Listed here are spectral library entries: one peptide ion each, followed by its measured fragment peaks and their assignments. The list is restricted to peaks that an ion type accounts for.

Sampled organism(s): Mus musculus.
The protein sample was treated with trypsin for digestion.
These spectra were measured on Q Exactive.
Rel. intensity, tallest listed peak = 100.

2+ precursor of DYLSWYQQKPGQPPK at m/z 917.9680
1443.72 / 16% y12, 1356.69 / 10% y11, 1170.61 / 22% y10, 1007.55 / 9% y9,
751.44 / 18% y7, 623.35 / 58% y6, 341.22 / 100% y3, 323.21 / 10% y3-18,
244.16 / 33% y2, 159.09 / 12% immonium W, 147.11 / 13% y1, 136.07 / 26% immonium Y
Match confidence: firm, 99%

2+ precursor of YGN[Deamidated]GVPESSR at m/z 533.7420
731.36 / 8% y7, 575.28 / 100% y5, 393.14 / 11% b4, 349.18 / 12% y3,
336.12 / 11% b3, 329.14 / 10% internal GN[Deamidated]GV, 221.09 / 13% b2, 175.12 / 23% y1,
136.08 / 91% immonium Y, 102.05 / 9% immonium E
Match confidence: firm, 99%